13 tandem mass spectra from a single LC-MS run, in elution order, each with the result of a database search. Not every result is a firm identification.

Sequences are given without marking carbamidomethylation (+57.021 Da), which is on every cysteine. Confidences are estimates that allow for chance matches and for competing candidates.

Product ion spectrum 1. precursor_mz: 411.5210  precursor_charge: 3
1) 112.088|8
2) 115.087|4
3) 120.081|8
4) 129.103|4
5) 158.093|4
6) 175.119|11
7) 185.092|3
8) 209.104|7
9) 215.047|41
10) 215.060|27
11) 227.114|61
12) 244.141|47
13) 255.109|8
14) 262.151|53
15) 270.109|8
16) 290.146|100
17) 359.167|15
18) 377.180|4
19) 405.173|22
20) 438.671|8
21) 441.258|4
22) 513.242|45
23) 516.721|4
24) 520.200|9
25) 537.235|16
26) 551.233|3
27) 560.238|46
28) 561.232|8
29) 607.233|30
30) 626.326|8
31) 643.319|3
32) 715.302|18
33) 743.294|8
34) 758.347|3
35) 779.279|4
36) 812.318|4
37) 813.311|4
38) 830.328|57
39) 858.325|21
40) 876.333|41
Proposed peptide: ISRPGDSDDS[+27.9949]R
Posterior probability: 80%
Annotated peaks:
  175.119 y1
  290.146 y2
  405.173 y3
  520.200 y4
  607.233 y5
  779.279 y7
  876.333 y8
  438.671 y8 2+
  516.721 y9 2+
  560.238 y10 2+
  626.326 b6
  158.093 y1-NH3
  858.325 y8-H2O
  551.233 y10-H2O 2+
  270.109 int PGD
  112.088 imm(R-NH3)

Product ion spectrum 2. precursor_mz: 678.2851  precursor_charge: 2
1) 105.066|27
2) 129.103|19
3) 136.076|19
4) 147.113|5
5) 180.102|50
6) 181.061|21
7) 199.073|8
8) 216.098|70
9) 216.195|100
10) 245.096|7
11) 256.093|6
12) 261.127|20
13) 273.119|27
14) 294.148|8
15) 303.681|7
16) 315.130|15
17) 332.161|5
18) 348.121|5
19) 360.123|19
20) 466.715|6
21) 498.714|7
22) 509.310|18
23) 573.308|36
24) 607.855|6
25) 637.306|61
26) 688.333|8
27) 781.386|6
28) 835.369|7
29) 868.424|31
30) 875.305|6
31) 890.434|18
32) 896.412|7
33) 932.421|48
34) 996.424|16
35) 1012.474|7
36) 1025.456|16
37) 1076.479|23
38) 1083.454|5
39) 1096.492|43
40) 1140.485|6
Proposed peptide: SQGSPM[+15.9949]DPM[+31.9898]VMK
Posterior probability: 35%
Annotated peaks:
  147.113 y1
  637.306 y5
  996.424 y8
  498.714 y8 2+
  1083.454 y9
  1140.485 y10
  216.098 b2
  273.119 b3
  129.103 y1-H2O
  261.127 y2-NH3
  835.369 y7-CH4SO
  932.421 y8-CH4SO
  466.715 y8-CH4SO 2+
  1076.479 y10-CH4SO
  199.073 b2-NH3
  256.093 b3-NH3
  360.123 int PM[+15.9949]D

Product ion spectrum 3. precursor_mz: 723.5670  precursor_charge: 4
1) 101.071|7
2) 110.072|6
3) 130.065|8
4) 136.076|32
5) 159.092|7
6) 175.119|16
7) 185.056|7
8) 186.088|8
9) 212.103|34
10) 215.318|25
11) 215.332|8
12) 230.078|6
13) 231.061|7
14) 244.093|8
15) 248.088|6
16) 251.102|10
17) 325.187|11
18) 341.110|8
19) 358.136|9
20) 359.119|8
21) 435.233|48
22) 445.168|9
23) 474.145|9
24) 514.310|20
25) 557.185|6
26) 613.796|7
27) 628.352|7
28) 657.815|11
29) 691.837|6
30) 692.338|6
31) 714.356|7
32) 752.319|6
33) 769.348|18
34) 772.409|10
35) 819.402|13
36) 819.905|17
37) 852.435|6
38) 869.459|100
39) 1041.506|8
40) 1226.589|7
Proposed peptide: N[+0.9840]DQDTWDYTNPNLSGQGDPGSNPNKR
Posterior probability: 80%
Annotated peaks:
  175.119 y1
  514.310 y4
  628.352 y5
  772.409 y7
  869.459 y8
  435.233 y8 2+
  1041.506 y10
  1226.589 y12
  613.796 y12 2+
  819.402 y16 2+
  231.061 b2
  359.119 b3
  474.145 b4
  852.435 y8-NH3
  341.110 b3-H2O
  557.185 b5-H2O
  186.088 int GQ
  212.103 int NP
  244.093 int DQ
  325.187 int PNL
  358.136 int GQGD
  101.071 imm(Q)
  136.076 imm(Y)
  159.092 imm(W)
  819.905 y16 2+ isotope

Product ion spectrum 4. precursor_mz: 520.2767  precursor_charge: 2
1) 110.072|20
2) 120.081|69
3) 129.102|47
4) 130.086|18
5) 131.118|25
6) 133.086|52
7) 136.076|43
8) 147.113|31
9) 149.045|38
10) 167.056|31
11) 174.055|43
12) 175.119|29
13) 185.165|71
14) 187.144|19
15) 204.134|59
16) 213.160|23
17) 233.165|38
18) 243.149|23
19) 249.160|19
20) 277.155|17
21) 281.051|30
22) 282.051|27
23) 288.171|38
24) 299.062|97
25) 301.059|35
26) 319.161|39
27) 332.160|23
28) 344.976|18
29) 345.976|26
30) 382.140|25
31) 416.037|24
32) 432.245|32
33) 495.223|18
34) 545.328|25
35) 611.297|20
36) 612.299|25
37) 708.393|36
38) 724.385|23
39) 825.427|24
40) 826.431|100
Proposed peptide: IW[+31.9898]YLLDGK
Posterior probability: 90%
PTMs: dioxidation on W2
Molecular formula: C50H74N10O14
Matched intensity: 26%
Taxon: Homo sapiens
Annotated peaks:
  147.113 y1
  204.134 y2
  319.161 y3
  432.245 y4
  545.328 y5
  708.393 y6
  332.160 b2
  495.223 b3
  129.102 y1-H2O
  130.086 y1-NH3
  136.076 imm(Y)

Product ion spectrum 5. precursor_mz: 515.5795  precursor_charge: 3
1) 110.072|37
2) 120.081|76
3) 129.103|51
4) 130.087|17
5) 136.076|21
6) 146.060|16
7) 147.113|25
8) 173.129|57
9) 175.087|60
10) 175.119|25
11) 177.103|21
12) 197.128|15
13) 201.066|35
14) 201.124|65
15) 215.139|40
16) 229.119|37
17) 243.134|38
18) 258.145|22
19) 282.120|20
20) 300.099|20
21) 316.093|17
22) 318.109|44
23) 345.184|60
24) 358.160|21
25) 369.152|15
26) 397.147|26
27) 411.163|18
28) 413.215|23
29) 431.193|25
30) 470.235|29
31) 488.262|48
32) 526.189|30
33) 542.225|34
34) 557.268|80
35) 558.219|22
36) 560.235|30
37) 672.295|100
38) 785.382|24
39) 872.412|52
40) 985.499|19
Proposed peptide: W[+15.9949]DLEISLDSGHEK
Posterior probability: 75%
Annotated peaks:
  147.113 y1
  413.215 y3
  470.235 y4
  557.268 y5
  672.295 y6
  785.382 y7
  872.412 y8
  985.499 y9
  318.109 b2
  431.193 b3
  560.235 b4
  129.103 y1-H2O
  130.087 y1-NH3
  258.145 y2-H2O
  300.099 b2-H2O
  542.225 b4-H2O
  175.087 a1
  173.129 int IS-CO
  201.124 int IS
  215.139 int LE-CO
  229.119 int DL
  243.134 int LE
  282.120 int SGH
  358.160 int DLE
  397.147 int DSGH
  411.163 int SGHE
  110.072 imm(H)

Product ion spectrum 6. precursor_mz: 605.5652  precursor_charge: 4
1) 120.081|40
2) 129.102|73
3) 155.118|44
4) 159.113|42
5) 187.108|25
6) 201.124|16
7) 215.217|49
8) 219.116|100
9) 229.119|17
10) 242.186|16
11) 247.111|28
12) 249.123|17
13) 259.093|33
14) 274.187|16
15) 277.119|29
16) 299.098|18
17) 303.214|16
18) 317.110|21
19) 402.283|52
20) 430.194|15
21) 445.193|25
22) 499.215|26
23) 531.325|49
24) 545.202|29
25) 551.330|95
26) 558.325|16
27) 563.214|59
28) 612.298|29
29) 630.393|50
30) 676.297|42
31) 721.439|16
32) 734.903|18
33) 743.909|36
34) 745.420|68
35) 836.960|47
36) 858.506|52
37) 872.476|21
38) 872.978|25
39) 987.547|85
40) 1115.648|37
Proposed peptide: M[+15.9949]VNSN[+0.9840]LASVEELKEIDVEVRK
Posterior probability: 60%
Lower-ranked matches: M[+15.9949]VN[+0.9840]SNLASVEELKEIDVEVRK, probability 35%
Taxon: Homo sapiens
Annotated peaks, assuming the first:
  303.214 y2
  402.283 y3
  531.325 y4
  630.393 y5
  745.420 y6
  858.506 y7
  987.547 y8
  1115.648 y9
  558.325 y9 2+
  743.909 y12 2+
  836.960 y14 2+
  872.476 y15 2+
  247.111 b2
  563.214 b5
  676.297 b6
  129.102 y1-H2O
  734.903 y12-H2O 2+
  499.215 b5-CH4SO
  545.202 b5-H2O
  612.298 b6-CH4SO
  219.116 a2
  159.113 int SV-CO
  187.108 int SV
  201.124 int N[+0.9840]L-CO
  229.119 int N[+0.9840]L
  242.186 int LK
  259.093 int EE
  299.098 int NSN[+0.9840]-H2O
  317.110 int NSN[+0.9840]
  430.194 int NSN[+0.9840]L
  445.193 int SVEE
  872.978 y15 2+ isotope

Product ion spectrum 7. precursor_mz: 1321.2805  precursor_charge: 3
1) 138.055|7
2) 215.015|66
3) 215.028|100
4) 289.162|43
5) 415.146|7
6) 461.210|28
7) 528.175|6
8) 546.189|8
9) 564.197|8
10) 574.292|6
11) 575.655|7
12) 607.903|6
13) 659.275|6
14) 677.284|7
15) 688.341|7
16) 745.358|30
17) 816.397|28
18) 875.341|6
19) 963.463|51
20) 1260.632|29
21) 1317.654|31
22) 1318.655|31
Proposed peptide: EDSTMILQTGQEIM[+15.9949]ELDTSGFATQGPTVFAGNIGDNR as its M+2 isotope
Posterior probability: 85%
PTMs: oxidation on M14
Molecular formula: C166H263N45O63S2
Matched intensity: 62%
Taxon: Homo sapiens
Annotated peaks:
  289.162 y2
  461.210 y4
  574.292 y5
  688.341 y6
  745.358 y7
  816.397 y8
  963.463 y9
  1260.632 y12
  1317.654 y13
  564.197 b5
  677.284 b6
  415.146 b4-H2O
  546.189 b5-H2O
  659.275 b6-H2O
  1318.655 y13 isotope

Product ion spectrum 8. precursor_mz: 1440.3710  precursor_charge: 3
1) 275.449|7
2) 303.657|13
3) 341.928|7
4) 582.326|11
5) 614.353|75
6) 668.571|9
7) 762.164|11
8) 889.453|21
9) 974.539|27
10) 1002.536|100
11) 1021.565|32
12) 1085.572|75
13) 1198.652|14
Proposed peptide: DRYNLNLLPGMSEDGVEYDDLEPNSLAVIPGM[+15.9949]GIPEQLK as its M+1 isotope
Posterior probability: 50%
Lower-ranked matches: DRYNLNLLPGMSEDGVEYDDLEPNSLAVIP[+15.9949]GMGIPEQLK as its M+1 isotope, probability 5%
Annotated peaks, assuming the first:
  614.353 y5
  1085.572 y10
  1198.652 y11
  889.453 b7
  1002.536 b8
  1021.565 y10-CH4SO
  974.539 a8
  582.326 int PNSLAV

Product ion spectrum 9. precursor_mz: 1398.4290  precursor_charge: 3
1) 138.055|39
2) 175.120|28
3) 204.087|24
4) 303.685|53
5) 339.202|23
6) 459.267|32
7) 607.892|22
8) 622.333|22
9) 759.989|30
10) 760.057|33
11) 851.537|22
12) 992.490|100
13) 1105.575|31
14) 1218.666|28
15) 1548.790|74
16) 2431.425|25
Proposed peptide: TPLPNLHPGLVSTPISPQLVNQQLVMAQLLNQQYAVNR as its M+1 isotope
Posterior probability: 55%
Annotated peaks:
  175.120 y1
  459.267 y4
  622.333 y5
  992.490 y8
  1105.575 y9
  1218.666 y10
  1548.790 y13
  339.202 int PQL

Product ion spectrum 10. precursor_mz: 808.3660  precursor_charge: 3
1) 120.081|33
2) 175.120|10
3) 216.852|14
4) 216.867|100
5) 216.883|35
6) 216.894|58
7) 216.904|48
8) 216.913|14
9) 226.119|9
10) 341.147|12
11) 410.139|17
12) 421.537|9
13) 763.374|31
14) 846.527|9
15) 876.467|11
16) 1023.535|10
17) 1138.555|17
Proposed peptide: DFM[+15.9949]LSFSTDPQDFIQEW[+31.9898]LR
Posterior probability: 35%
Annotated peaks:
  175.120 y1
  763.374 y5
  876.467 y6
  1023.535 y7
  1138.555 y8
  410.139 b3
  341.147 int DPQ
  120.081 imm(F)

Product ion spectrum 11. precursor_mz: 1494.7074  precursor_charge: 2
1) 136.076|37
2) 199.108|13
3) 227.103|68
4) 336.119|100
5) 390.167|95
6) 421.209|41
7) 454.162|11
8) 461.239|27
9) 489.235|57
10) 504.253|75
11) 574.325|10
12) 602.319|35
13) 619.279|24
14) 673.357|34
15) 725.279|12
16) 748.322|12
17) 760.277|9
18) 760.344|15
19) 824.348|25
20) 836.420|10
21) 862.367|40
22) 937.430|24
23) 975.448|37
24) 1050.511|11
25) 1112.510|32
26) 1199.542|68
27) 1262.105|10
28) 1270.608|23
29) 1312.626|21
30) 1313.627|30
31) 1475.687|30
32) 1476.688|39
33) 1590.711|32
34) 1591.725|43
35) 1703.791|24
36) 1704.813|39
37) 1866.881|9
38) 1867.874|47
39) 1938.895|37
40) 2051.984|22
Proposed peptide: YGDIPEYVLAYIDYLSHLNEDNNTR as its M+1 isotope
Posterior probability: 99%
PTMs: none
Molecular formula: C134H195N33O45
Matched intensity: 78%
Taxon: Homo sapiens
Annotated peaks:
  504.253 y4
  619.279 y5
  748.322 y6
  862.367 y7
  975.448 y8
  1112.510 y9
  1199.542 y10
  1312.626 y11
  1475.687 y12
  1590.711 y13
  1703.791 y14
  1866.881 y15
  336.119 b3
  937.430 b8
  1050.511 b9
  199.108 int PE-CO
  227.103 int PE
  390.167 int PEY
  489.235 int PEYV
  602.319 int PEYVL
  673.357 int PEYVLA
  136.076 imm(Y)
  1313.627 y11 isotope
  1476.688 y12 isotope
  1591.725 y13 isotope
  1867.874 y15 isotope

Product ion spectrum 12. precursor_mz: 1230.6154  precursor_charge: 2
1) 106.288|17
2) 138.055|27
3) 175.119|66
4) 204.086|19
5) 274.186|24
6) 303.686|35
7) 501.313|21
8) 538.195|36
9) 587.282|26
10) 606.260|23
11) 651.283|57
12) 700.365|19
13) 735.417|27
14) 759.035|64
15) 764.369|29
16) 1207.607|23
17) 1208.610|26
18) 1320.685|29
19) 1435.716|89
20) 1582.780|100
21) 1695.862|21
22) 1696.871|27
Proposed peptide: DAM[+15.9949]GFLLLFDLTNEQSFLNVR as its M+1 isotope
Posterior probability: 99%
PTMs: oxidation on M3
Molecular formula: C111H171N27O34S
Matched intensity: 77%
Annotated peaks:
  175.119 y1
  274.186 y2
  501.313 y4
  735.417 y6
  1207.607 y10
  1320.685 y11
  1435.716 y12
  1582.780 y13
  1695.862 y14
  538.195 b5
  651.283 b6
  764.369 b7
  587.282 b6-CH4SO
  700.365 b7-CH4SO
  1208.610 y10 isotope
  1696.871 y14 isotope

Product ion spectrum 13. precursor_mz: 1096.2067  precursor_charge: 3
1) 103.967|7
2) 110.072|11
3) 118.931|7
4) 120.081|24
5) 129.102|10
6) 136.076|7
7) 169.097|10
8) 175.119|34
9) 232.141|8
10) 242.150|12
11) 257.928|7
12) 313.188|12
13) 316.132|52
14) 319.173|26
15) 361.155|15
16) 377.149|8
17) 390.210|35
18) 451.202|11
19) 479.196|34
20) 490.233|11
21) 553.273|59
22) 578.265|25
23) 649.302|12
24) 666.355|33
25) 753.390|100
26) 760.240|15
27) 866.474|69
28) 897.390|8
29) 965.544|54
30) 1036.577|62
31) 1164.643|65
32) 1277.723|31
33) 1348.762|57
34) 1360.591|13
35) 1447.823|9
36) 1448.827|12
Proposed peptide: unassigned

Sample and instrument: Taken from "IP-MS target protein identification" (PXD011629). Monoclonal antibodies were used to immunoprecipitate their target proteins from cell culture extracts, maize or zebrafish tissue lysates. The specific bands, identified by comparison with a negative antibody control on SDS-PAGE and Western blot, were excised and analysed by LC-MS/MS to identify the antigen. The proteins underwent trypsin digestion. MS/MS fragmentation: HCD.